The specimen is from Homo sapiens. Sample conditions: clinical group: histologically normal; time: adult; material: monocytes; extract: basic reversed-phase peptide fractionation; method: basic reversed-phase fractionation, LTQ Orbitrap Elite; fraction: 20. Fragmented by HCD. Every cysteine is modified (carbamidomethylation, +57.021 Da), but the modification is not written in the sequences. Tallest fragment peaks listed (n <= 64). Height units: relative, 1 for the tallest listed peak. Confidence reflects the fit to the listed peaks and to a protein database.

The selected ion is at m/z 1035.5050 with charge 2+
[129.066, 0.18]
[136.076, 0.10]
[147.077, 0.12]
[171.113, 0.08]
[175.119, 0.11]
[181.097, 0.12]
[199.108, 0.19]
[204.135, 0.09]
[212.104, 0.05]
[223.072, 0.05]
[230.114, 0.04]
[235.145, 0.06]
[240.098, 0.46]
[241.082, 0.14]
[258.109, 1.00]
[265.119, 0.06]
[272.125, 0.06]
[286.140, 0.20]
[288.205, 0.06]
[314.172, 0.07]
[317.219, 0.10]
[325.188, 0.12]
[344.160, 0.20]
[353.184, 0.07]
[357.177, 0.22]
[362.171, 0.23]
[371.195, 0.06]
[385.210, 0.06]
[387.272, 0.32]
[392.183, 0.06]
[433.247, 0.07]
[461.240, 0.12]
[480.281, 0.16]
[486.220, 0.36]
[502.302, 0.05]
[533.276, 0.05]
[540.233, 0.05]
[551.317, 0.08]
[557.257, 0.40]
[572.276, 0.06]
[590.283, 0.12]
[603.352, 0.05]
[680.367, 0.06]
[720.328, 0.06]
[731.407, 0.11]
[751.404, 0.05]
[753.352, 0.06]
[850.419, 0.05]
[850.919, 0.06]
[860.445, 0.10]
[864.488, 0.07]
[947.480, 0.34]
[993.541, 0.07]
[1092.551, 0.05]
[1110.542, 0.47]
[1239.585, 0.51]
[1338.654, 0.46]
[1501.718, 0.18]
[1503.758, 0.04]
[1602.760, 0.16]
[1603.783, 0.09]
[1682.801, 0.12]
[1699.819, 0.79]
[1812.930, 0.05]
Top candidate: EQIPTYVEYSEQTDVLR [almost certain]
PTMs: none; Formula: C91H140N22O33; Theoretical neutral mass: 2068.9953 Da; Precursor mass error: +0.1 ppm; Share of listed intensity explained: 68%; Source protein: Phospholipase B-like 1 (PLBD1, Q6P4A8); Location: 378-394; Neutral mass: 2068.995 Da; Residues whose order the peaks leave open: E1-Q2
Matched peaks:
Imm-Y 136.08
internal PT-CO 171.11
y1 175.12
internal PT-H2O 181.10
internal PT 199.11
a2 230.11
b2-H2O 240.10
b2-NH3 241.08
b2 258.11
internal TY 265.12
y2 288.21
internal PTY-H2O 344.16
b3-H2O 353.18
internal PTY 362.17
b3 371.20
y3 387.27
internal YVE 392.18
internal PTYV 461.24
y4 502.30
internal PTYVE 590.28
y5 603.35
y6 731.41
y14++ 850.42
y14++ isotope 850.92
y7 860.45
y8 947.48
y9 1110.54
y10 1239.59
y11 1338.65
y12 1501.72
y13 1602.76
y14-NH3 1682.80
y14 1699.82